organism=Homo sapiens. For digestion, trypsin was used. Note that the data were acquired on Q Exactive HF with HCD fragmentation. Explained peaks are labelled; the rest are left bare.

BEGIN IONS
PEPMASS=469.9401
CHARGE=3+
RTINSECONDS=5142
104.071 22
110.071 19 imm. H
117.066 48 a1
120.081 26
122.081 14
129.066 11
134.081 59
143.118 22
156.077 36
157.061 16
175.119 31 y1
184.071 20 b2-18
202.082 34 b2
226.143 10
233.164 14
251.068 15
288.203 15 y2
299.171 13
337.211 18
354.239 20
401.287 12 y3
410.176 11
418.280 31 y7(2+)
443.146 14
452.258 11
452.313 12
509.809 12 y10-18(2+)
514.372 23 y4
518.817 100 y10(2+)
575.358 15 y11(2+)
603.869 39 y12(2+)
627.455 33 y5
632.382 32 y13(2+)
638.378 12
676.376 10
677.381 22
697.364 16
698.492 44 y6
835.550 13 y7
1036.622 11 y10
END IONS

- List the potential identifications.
  (+57.02)-SGGLGGSHALLLLR - 85%